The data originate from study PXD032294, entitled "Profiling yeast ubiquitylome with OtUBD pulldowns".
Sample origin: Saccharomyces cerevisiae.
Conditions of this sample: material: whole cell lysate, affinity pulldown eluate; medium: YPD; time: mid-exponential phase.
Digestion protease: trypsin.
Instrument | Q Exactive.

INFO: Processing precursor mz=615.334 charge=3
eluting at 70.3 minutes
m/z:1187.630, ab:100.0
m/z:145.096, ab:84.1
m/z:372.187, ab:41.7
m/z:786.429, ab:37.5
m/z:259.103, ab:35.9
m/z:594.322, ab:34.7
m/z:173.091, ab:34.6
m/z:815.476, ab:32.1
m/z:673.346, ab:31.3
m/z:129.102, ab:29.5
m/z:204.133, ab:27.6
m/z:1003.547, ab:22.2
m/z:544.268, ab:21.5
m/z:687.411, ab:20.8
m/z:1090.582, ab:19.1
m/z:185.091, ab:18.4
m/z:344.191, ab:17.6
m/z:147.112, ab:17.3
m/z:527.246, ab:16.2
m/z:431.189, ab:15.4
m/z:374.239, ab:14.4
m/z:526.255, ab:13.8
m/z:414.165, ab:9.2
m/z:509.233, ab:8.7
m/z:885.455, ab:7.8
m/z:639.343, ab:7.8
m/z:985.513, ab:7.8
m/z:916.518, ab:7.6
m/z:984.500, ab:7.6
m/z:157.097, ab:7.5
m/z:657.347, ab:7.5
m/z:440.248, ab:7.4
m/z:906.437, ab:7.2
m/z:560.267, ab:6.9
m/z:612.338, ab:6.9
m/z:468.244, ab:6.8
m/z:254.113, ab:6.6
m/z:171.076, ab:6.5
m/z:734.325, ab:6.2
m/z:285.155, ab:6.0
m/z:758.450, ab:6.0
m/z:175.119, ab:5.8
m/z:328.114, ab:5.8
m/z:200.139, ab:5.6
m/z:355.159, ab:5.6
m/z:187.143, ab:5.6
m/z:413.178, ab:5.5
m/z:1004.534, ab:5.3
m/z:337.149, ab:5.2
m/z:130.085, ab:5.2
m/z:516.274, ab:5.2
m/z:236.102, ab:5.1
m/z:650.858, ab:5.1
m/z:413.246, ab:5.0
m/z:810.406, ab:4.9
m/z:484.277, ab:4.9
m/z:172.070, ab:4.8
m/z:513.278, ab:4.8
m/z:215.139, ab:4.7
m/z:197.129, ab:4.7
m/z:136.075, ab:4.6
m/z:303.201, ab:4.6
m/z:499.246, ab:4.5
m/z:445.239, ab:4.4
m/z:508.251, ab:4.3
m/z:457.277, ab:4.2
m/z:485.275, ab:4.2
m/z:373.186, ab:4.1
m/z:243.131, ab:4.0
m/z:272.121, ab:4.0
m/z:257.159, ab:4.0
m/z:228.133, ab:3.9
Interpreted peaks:
m/z 147.112: y1
m/z 204.133: y2
m/z 303.201: y3
m/z 374.239: y4
m/z 687.411: y6
m/z 758.450: y7
m/z 815.476: y8
m/z 916.518: y9
m/z 1003.547: y10
m/z 1090.582: y11
m/z 1187.630: y12
m/z 594.322: y12^2+
m/z 650.858: y13^2+
m/z 173.091: b2
m/z 431.189: b5
m/z 544.268: b6
m/z 657.347: b7
m/z 129.102: y1-H2O
m/z 130.085: y1-NH3
m/z 413.178: b5-H2O
m/z 414.165: b5-NH3
m/z 526.255: b6-H2O
m/z 527.246: b6-NH3
m/z 639.343: b7-H2O
m/z 145.096: a2
m/z 516.274: a6
m/z 157.097: VG internal
m/z 172.070: GN internal
m/z 185.091: PS internal
m/z 200.139: NI-CO internal
m/z 228.133: NI internal
m/z 254.113: PSS-H2O internal
m/z 259.103: SGN internal
m/z 272.121: PSS internal
m/z 285.155: GNI internal
m/z 372.187: SGNI internal
m/z 413.246: K[GG]AV internal
Interpretation: TASGNIIPSSTGAAK[GG]AVGK
Chance of being right: 90%
Molecular formula: C77H134N24O28
Calculated mass: 1842.9799 Da
Explained intensity: 73%
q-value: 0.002
Neutral mass: 1842.980 Da
Residues the ladder does not order: T1-A2, S3-N5, A14-K15